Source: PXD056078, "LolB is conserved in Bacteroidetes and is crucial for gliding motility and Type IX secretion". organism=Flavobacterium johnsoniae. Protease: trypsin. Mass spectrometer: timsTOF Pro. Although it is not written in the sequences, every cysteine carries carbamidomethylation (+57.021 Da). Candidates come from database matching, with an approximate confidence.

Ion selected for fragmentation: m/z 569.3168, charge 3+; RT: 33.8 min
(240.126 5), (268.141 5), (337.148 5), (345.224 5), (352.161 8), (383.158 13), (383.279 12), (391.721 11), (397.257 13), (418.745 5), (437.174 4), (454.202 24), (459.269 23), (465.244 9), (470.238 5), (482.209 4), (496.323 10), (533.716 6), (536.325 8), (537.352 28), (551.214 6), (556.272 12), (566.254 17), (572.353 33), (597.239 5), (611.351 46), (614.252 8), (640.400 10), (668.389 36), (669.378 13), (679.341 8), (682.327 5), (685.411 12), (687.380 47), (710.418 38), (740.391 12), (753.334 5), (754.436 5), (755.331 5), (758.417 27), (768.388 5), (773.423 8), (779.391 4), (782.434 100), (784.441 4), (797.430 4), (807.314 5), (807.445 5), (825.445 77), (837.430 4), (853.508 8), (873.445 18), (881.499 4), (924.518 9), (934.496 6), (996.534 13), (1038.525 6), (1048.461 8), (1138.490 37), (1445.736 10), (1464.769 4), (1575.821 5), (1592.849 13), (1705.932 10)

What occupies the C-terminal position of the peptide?
Lysine [K].

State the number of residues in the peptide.
Length: 15 residues.

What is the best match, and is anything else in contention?
  LLRPGMNVDVDVHLK, almost certain, 99%

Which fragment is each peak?
352.161 (DVH internal), 383.279 (b3+), 391.721 (b7++), 397.257 (y3+), 465.244 (DVHL internal), 496.323 (y4+), 537.352 (b5+), 611.351 (y5+), 640.400 (a6+), 668.389 (b6+), 710.418 (y6+), 740.391 (y13++), 754.436 (a7+), 782.434 (b7+), 807.445 (y7-H2O+), 825.445 (y7+), 853.508 (a8+), 881.499 (b8+), 924.518 (y8+), 996.534 (b9+), 1575.821 (y14-NH3+), 1592.849 (y14+), 1705.932 (prec+)

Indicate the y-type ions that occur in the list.
y3, y4, y5, y6, y7, y8, y13 and y14.

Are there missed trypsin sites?
It has none.

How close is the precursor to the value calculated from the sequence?
The theoretical m/z is 569.3188, which gives an error of -3.5 ppm.

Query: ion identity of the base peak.
Assignment for m/z 782.434: b7+, i.e. the first 7 residues (LLRPGMN), charge 1+.